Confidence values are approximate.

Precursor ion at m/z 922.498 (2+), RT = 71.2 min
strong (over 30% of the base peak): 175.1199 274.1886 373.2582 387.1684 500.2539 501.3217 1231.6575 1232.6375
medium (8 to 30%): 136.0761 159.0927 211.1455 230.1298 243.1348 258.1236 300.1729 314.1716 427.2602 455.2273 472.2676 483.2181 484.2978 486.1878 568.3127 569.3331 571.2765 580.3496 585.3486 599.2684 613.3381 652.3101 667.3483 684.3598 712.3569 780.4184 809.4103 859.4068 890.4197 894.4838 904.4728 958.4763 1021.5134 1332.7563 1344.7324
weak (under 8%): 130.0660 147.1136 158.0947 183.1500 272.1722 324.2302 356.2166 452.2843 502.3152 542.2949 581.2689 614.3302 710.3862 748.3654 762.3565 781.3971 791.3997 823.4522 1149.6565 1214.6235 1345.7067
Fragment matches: 175.12 y1 +R; 274.19 y2 +V; 373.26 y3 +V; 501.32 y4 +Q; 652.31 y5 +C[Trioxidation]; 1021.51 y8 +LQQ; 1231.66 y10 +PL; 1344.73 y11 +L; 258.12 b2 +WA; 387.17 b3 +E; 500.25 b4 +L; 613.34 b5 +L; 710.39 b6 +P; 158.09 y1-NH3; 1214.62 y10-NH3; 230.13 a2; 183.15 int. LP-CO; 211.15 int. LP; 243.13 int. EL; 314.17 int. AEL; 324.23 int. LLP; 427.26 int. AELL; 580.35 int. PLLQQ; 159.09 Imm-W
Call: WAELLPLLQQC[Trioxidation]QVVR
Est. probability: 90%
Modifications: trioxidation on C11
Molecular formula: C82H134N22O24S
Explained intensity: 60%
Backbone bonds with an ion: 11 of 14
Source protein: Ribonuclease inhibitor (RNH1, P13489)
Position in protein: 20-34
Organism: Homo sapiens
Observed mass: 1842.981 Da
Order taken from the database: W1-A2, L8-Q10

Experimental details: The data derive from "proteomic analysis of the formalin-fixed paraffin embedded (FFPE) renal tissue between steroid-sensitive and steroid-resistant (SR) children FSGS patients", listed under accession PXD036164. The sample material stems from Homo sapiens. Experimental condition: material: kidney biopsy, formalin-fixed paraffin-embedded; clinical group: focal segmental glomerulosclerosis (children). Proteins were cut into peptides with trypsin. Fragmentation by HCD; spectra measured on Q Exactive HF.